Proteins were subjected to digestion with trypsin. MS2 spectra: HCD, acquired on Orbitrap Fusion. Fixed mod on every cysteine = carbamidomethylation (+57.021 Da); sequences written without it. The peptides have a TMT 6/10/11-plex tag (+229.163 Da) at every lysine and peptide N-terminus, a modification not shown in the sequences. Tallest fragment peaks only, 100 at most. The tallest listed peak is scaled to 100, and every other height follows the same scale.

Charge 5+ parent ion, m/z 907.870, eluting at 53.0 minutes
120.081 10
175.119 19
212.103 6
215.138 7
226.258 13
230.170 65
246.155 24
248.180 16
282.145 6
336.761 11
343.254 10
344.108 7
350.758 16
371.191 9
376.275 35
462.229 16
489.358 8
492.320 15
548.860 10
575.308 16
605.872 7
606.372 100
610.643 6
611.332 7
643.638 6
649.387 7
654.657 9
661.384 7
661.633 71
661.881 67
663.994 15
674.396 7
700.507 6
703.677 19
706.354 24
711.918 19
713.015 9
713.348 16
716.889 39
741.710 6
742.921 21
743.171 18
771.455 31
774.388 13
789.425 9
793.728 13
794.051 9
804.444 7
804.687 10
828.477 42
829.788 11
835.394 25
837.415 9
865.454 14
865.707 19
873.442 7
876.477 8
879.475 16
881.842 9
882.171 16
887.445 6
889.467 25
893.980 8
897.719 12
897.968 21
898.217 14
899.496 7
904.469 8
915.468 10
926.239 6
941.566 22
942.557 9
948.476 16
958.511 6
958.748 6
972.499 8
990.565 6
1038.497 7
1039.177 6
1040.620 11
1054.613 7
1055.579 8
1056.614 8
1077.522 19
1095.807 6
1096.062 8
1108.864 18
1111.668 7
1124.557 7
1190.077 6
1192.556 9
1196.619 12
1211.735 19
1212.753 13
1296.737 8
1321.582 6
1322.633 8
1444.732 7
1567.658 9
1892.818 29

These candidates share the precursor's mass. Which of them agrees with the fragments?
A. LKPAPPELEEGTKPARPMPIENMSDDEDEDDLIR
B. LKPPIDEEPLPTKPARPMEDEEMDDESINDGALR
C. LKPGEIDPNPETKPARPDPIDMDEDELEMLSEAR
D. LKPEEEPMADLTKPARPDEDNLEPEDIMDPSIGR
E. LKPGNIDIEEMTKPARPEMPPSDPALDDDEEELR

(C)
Matched b and y ion counts: 5 for A, 4 for B, 24 for C, 4 for D and 4 for E.

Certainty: very strong
Fragment assignments: 175.119 y1, 246.155 y2, 462.229 y4, 575.308 y5, 706.354 y6, 835.394 y7, 948.476 y8, 1077.522 y9, 1192.556 y10, 1321.582 y11, 1567.658 y13, 1892.818 y16, 1038.497 y25^3+, 1108.864 y27^3+, 343.254 b1, 700.507 b2, 350.758 b2^2+, 492.320 b5^2+, 548.860 b6^2+, 1211.735 b7, 606.372 b7^2+, 711.918 b9^2+, 881.842 b18^3+, 1196.619 b26^3+, 904.469 p-17^5+, 230.170 cleaved tag, 882.171 b18^3+ 13C